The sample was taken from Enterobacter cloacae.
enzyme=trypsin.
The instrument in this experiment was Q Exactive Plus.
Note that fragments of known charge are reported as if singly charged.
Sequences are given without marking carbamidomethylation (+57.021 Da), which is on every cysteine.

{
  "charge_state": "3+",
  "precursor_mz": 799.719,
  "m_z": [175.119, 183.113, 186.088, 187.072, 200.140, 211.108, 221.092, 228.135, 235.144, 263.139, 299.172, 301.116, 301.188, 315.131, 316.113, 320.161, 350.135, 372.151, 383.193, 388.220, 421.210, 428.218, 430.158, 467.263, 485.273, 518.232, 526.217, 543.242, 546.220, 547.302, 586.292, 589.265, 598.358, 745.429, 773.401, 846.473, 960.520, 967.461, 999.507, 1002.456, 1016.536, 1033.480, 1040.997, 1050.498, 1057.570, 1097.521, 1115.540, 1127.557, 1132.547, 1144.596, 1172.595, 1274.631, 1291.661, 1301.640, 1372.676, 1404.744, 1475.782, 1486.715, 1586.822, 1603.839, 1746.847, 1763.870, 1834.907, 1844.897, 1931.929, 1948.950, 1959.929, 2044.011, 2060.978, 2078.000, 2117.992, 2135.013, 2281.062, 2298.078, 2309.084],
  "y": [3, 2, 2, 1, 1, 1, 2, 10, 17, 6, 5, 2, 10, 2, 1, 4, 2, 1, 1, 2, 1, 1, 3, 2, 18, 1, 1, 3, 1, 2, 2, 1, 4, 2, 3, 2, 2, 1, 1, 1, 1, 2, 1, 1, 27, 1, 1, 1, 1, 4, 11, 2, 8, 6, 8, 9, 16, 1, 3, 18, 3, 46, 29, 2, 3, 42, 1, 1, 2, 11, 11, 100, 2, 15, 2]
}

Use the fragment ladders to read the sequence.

Precursor m/z 799.719, charge 3+, neutral mass 2396.135 Da.

The y ladder begins at 19.018 (water plus a proton) and is read from the C-terminus:
y1 175.119: +156.101 = R
y 547.302: +372.183 = a gap of unknown composition
y 773.401: +226.099 = tentatively E + P, order unknown
y 1016.536: +243.135 = tentatively D + K, or R + S, order unknown
y 1144.596: +128.060 = Q
y 1291.661: +147.065 = F
y 1404.744: +113.083 = L/I
y 1475.782: +71.038 = A
y 1603.839: +128.057 = Q
y 1763.870: +160.031 = C(+57.02)
y 1834.907: +71.037 = A
y 1948.950: +114.043 = N
y 2078.000: +129.050 = E
y 2135.013: +57.013 = G
y 2298.078: +163.065 = Y
How far from the last y ion to MH+? 99.06 = V

Series: b; read from: N-terminus; start: a proton (1.007):
b2 263.139: +262.132 = tentatively V + Y, order unknown
b3 320.161: +57.022 = G

From these steps alone: VYGENACQALFQ(243.135 Da)(226.099 Da)(372.183 Da)R. Read L as L or I.

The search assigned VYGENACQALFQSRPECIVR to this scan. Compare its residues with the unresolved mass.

The gap of 243.135 is SR, calculated 243.133.
The gap of 226.099 is PE, calculated 226.095.
The gap of 372.183 is C[Carbamidomethyl]IV, calculated 372.183.
Total: 2396.137 Da calculated, 2396.135 Da from the precursor.

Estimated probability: 99%
Peak identities:
  2135.013 y18
  1763.870 y14
  1948.950 y16
  1834.907 y15
  1603.839 y13
  235.144 a2
  1475.782 y12
  2298.078 y19
  2117.992 y18-NH3
  2078.000 y17
  1404.744 y11
  1291.661 y10
  263.139 b2
  1144.596 y9
  320.161 b3
  175.119 y1
  1586.822 y13-NH3
  773.401 y6
  1746.847 y14-NH3
  1931.929 y16-NH3
  186.088 int. NA
  2060.978 y17-NH3
  547.302 y4
  350.135 int. YGE
  301.116 int. GEN
  1274.631 y10-NH3
  2281.062 y19-NH3
  221.092 int. YG
  315.131 int. ENA
  1016.536 y8
  1127.557 y9-NH3
  546.220 b5-NH3
  999.507 y8-NH3
  187.072 int. GE
  372.151 int. GENA